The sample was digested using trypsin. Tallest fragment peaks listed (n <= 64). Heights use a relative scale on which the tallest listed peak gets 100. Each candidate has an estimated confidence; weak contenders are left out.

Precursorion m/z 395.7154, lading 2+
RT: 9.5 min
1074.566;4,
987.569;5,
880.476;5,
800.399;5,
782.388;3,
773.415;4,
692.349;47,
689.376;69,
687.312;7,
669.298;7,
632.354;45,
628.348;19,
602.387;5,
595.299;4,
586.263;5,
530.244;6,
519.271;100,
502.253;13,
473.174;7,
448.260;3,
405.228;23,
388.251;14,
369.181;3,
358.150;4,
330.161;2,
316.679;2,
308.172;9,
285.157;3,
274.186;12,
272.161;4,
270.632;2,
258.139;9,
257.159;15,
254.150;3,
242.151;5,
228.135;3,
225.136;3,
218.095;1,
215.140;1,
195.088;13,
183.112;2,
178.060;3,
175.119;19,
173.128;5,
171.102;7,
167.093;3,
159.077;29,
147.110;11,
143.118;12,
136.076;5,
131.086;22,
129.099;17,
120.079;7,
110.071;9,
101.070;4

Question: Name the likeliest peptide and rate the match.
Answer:
  TGLNMVR | confident, 99%

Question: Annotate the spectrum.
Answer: b(2) = 159.077, y(1) = 175.119, int(LN) = 228.135, b(3)-18 = 254.150, y(2)-17 = 257.159, b(3) = 272.161, y(2) = 274.186, int(GLN) = 285.157, y(5)-17^2 = 308.172, y(5)^2 = 316.679, b(4)-17 = 369.181, y(3) = 405.228, y(4) = 519.271, y(5) = 632.354, y(6) = 689.376
Another precursor seems to contribute: LGHYDTLIQK/3 at m/z 396.55, with b(5) = 586.263, y(5) = 602.387, b(6) = 687.312, b(7) = 800.399, y(7) = 880.476